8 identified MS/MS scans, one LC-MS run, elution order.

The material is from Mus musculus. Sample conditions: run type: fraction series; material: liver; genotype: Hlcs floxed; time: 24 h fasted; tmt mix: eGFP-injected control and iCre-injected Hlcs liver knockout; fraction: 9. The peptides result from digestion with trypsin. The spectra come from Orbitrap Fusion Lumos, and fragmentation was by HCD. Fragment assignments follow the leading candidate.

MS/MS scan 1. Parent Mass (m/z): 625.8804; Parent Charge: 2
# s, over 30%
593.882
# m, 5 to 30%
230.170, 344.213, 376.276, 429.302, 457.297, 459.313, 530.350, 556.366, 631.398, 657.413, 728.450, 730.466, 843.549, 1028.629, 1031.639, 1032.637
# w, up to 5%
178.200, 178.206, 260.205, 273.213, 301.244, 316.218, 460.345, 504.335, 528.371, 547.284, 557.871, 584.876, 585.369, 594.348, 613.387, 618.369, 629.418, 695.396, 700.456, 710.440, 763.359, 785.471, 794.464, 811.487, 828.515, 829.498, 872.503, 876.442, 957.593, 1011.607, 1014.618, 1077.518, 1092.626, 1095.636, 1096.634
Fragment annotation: 376.28 [y1], 594.35 [y3], 695.40 [y4], 794.46 [y5], 344.21 [b1], 457.30 [b2], 556.37 [b3], 657.41 [b4], 728.45 [b5], 459.31 [y2-CH4SO], 530.35 [y3-CH4SO], 631.40 [y4-CH4SO], 730.47 [y5-CH4SO], 843.55 [y6-CH4SO], 710.44 [b5-H2O], 811.49 [b6-CH4SO], 316.22 [a1], 429.30 [a2], 528.37 [a3], 629.42 [a4], 700.46 [a5], 593.88 [prec-CH4SO(2+)], 230.17 [whole tag]
Hits:
* [+229.1629]-NIVTAM[+15.9949]K[+229.1629] - high, 99%
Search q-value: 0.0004 | Protein's organism: Mus musculus | Residues whose order the peaks leave open: none

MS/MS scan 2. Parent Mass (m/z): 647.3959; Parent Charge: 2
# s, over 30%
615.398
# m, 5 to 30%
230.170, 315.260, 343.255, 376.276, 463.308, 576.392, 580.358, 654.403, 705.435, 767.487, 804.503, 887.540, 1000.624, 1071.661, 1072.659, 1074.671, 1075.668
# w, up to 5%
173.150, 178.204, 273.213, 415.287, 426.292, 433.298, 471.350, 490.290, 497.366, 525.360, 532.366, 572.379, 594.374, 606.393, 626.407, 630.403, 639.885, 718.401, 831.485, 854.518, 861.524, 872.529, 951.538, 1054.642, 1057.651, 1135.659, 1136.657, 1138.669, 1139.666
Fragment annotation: 376.28 [y1], 463.31 [y2], 576.39 [y3], 705.44 [y4], 804.50 [y5], 951.54 [y6], 343.26 [b1], 490.29 [b2], 718.40 [b4], 831.49 [b5], 887.54 [y6-CH4SO], 426.29 [b2-CH4SO], 525.36 [b3-CH4SO], 654.40 [b4-CH4SO], 767.49 [b5-CH4SO], 854.52 [b6-CH4SO], 315.26 [a1], 615.40 [prec-CH4SO(2+)], 230.17 [whole tag]
Hits:
* [+229.1629]-LM[+15.9949]VELSK[+229.1629] - high, 99%
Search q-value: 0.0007 | Protein's organism: Mus musculus | Residues whose order the peaks leave open: none

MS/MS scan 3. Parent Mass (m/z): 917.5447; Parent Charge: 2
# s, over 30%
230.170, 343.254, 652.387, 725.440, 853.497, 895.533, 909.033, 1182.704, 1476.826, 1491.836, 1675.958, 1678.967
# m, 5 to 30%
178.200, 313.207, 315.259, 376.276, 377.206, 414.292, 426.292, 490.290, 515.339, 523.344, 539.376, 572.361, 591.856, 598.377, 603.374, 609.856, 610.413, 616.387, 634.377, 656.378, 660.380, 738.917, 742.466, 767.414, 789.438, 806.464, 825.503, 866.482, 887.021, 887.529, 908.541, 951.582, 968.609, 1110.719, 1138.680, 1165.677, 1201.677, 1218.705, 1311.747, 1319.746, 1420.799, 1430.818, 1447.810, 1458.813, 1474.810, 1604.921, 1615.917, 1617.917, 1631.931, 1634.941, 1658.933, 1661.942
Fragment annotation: 376.28 [y1], 523.34 [y2], 652.39 [y3], 767.41 [y4], 866.48 [y5], 1218.71 [y8], 609.86 [y8(2+)], 1319.75 [y9], 660.38 [y9(2+)], 1420.80 [y10], 1491.84 [y11], 343.25 [b1], 414.29 [b2], 515.34 [b3], 616.39 [b4], 968.61 [b7], 1182.70 [b9], 591.86 [b9(2+)], 1311.75 [b10], 656.38 [b10(2+)], 1458.81 [b11], 634.38 [y3-H2O], 1201.68 [y8-NH3], 1474.81 [y11-NH3], 598.38 [b4-H2O], 951.58 [b7-NH3], 1165.68 [b9-NH3], 315.26 [a1], 1430.82 [a11], 908.54 [prec-H2O(2+)], 909.03 [prec-NH3(2+)], 230.17 [whole tag]
Hits:
* [+229.1629]-LATTPVRVDEFK[+229.1629] - high, 99%
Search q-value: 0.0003 | Protein's organism: Mus musculus | Residues whose order the peaks leave open: P5-R7

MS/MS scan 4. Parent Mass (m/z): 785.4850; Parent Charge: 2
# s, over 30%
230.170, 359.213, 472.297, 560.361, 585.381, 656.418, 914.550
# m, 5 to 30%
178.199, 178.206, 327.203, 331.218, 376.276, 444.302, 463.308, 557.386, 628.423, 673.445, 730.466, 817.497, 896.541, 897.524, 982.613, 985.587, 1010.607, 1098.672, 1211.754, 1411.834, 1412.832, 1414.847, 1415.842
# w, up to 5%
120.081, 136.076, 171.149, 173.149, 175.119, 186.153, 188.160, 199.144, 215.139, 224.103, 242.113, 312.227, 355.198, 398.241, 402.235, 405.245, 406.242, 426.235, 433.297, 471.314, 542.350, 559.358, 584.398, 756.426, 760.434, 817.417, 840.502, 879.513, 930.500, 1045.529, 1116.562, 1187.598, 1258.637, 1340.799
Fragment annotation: 376.28 [y1], 463.31 [y2], 560.36 [y3], 673.45 [y4], 730.47 [y5], 817.50 [y6], 914.55 [y7], 985.59 [y8], 1098.67 [y9], 1211.75 [y10], 359.21 [b1], 472.30 [b2], 585.38 [b3], 656.42 [b4], 840.50 [b6], 897.52 [b7], 1010.61 [b8], 542.35 [y3-H2O], 896.54 [y7-H2O], 879.51 [b7-H2O], 331.22 [a1], 444.30 [a2], 557.39 [a3], 628.42 [a4], 982.61 [a8], 224.10 [int. PSG-H2O], 242.11 [int. PSG], 355.20 [int. PSGL], 230.17 [whole tag]
Hits:
* [+229.1629]-ELLAPSGLPSK[+229.1629] - high, 99%
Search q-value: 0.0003 | Protein's organism: Mus musculus | Residues whose order the peaks leave open: none

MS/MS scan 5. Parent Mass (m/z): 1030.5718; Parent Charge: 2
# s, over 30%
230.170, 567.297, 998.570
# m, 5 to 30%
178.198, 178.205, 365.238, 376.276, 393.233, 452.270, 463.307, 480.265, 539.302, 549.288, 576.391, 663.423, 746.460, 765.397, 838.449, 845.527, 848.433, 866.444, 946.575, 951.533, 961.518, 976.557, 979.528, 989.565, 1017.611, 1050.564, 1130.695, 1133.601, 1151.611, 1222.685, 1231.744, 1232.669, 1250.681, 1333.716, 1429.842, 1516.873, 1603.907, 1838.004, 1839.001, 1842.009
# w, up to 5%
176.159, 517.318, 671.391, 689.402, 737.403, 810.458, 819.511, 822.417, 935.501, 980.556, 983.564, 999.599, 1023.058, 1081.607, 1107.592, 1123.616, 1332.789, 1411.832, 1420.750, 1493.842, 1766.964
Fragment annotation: 376.28 [y1], 463.31 [y2], 576.39 [y3], 663.42 [y4], 810.46 [y5], 1081.61 [y8], 1493.84 [y12], 393.23 [b1], 480.27 [b2], 567.30 [b3], 765.40 [b5], 866.44 [b6], 979.53 [b7], 1050.56 [b8], 1151.61 [b9], 1250.68 [b10], 746.46 [y5-CH4SO], 845.53 [y6-CH4SO], 946.58 [y7-CH4SO], 1017.61 [y8-CH4SO], 1130.70 [y9-CH4SO], 1231.74 [y10-CH4SO], 1332.79 [y11-CH4SO], 1429.84 [y12-CH4SO], 1516.87 [y13-CH4SO], 1603.91 [y14-CH4SO], 549.29 [b3-H2O], 848.43 [b6-H2O], 961.52 [b7-H2O], 1133.60 [b9-H2O], 1232.67 [b10-H2O], 1333.72 [b11-CH4SO], 1420.75 [b12-CH4SO], 365.24 [a1], 452.27 [a2], 539.30 [a3], 737.40 [a5], 838.45 [a6], 951.53 [a7], 1123.62 [a9], 1222.69 [a10], 998.57 [prec-CH4SO(2+)], 230.17 [whole tag]
Hits:
* [+229.1629]-YSSPTTIATVM[+15.9949]SLSK[+229.1629] - high, 99%
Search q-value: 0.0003 | Protein's organism: Mus musculus | Residues whose order the peaks leave open: P4-T5

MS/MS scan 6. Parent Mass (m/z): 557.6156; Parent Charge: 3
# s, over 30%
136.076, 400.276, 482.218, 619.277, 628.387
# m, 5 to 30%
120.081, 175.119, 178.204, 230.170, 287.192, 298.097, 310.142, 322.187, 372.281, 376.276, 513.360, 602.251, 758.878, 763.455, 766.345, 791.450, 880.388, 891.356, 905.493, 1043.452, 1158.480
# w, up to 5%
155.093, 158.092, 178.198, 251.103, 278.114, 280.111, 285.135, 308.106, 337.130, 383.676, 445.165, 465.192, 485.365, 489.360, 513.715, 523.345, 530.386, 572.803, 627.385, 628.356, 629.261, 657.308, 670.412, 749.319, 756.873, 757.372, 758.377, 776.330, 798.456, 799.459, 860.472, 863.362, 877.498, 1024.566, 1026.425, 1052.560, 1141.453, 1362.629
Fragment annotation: 175.12 [y1], 322.19 [y2], 482.22 [y3], 619.28 [y4], 310.14 [y4(2+)], 766.35 [y5], 383.68 [y5(2+)], 880.39 [y6], 1043.45 [y7], 1158.48 [y8], 287.19 [b1], 400.28 [b2], 513.36 [b3], 628.39 [b4], 791.45 [b5], 905.49 [b6], 1052.56 [b7], 158.09 [y1-NH3], 465.19 [y3-NH3], 602.25 [y4-NH3], 749.32 [y5-NH3], 863.36 [y6-NH3], 1026.43 [y7-NH3], 513.72 [y7-NH3(2+)], 1141.45 [y8-NH3], 372.28 [a2], 485.37 [a3], 763.46 [a5], 877.50 [a6], 1024.57 [a7], 278.11 [int. YN], 280.11 [int. C[+57.0215]F-CO], 285.14 [int. FH], 298.10 [int. HC[+57.0215]], 308.11 [int. C[+57.0215]F], 445.17 [int. FHC[+57.0215]], 120.08 [imm F], 136.08 [imm Y], 230.17 [whole tag]
Hits:
* [+229.1629]-GLIDYNFHC[+57.0215]FR - high, 99%
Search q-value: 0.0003 | Residues whose order the peaks leave open: none

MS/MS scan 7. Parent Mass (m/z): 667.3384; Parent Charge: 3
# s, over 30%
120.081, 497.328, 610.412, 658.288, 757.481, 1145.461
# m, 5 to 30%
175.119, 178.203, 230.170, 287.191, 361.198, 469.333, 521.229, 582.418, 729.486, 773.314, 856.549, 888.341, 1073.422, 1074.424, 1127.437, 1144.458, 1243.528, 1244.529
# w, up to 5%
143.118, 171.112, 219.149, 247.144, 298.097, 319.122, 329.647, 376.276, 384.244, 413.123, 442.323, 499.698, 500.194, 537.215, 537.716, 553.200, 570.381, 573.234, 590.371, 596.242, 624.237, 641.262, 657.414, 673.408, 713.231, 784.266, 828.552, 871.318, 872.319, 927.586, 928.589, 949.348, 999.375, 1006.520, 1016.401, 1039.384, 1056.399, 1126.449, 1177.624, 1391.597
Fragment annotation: 175.12 [y1], 361.20 [y2], 521.23 [y3], 658.29 [y4], 329.65 [y4(2+)], 773.31 [y5], 888.34 [y6], 1016.40 [y7], 1073.42 [y8], 537.22 [y8(2+)], 1144.46 [y9], 1243.53 [y10], 287.19 [b1], 384.24 [b2], 497.33 [b3], 610.41 [b4], 757.48 [b5], 856.55 [b6], 927.59 [b7], 641.26 [y4-NH3], 871.32 [y6-NH3], 999.38 [y7-NH3], 499.70 [y7-H2O(2+)], 500.19 [y7-NH3(2+)], 1056.40 [y8-NH3], 1126.45 [y9-H2O], 1127.44 [y9-NH3], 469.33 [a3], 582.42 [a4], 729.49 [a5], 828.55 [a6], 143.12 [int. VA-CO], 171.11 [int. VA], 219.15 [int. FV-CO], 247.14 [int. FV], 298.10 [int. HC[+57.0215]], 413.12 [int. DHC[+57.0215]], 120.08 [imm F], 230.17 [whole tag], 537.72 [y8(2+) isotope], 872.32 [y6-NH3 isotope], 1074.42 [y8 isotope], 1145.46 [y9 isotope], 1244.53 [y10 isotope]
Hits:
* [+229.1629]-GPILFVAGQDDHC[+57.0215]WR - high, 99%
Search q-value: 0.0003 | Protein's organism: Mus musculus | Residues whose order the peaks leave open: none

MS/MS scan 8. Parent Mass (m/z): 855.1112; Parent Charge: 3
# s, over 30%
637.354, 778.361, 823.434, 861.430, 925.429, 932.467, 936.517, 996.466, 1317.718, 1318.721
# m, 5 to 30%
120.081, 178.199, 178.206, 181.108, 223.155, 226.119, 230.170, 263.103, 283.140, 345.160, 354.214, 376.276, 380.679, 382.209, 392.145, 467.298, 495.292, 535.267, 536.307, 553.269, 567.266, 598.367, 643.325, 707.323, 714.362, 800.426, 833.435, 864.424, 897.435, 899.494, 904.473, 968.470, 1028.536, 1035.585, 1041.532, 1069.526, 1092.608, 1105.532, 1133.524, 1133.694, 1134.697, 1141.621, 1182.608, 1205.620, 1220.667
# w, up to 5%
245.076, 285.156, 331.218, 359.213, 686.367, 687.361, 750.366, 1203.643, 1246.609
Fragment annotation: 376.28 [y1], 536.31 [y2], 637.35 [y3], 823.43 [y4], 936.52 [y5], 1035.59 [y6], 1092.61 [y7], 1220.67 [y8], 1317.72 [y9], 359.21 [b1], 707.32 [b4], 778.36 [b5], 925.43 [b6], 996.47 [b7], 1133.52 [b8], 567.27 [b8(2+)], 1246.61 [b9], 1203.64 [y8-NH3], 643.33 [b4-CH4SO], 714.36 [b5-CH4SO], 861.43 [b6-CH4SO], 932.47 [b7-CH4SO], 1069.53 [b8-CH4SO], 1182.61 [b9-CH4SO], 331.22 [a1], 750.37 [a5], 897.44 [a6], 968.47 [a7], 1105.53 [a8], 226.12 [int. PQ], 283.14 [int. PQG], 285.16 [int. QGV], 382.21 [int. PQGV], 495.29 [int. PQGVL], 120.08 [imm F], 230.17 [whole tag], 1318.72 [y9 isotope]
Hits:
* [+229.1629]-EM[+15.9949]NSAFAHLPQGVLWTC[+57.0215]K[+229.1629] - high, 99%
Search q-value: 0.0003 | Residues whose order the peaks leave open: M2-S4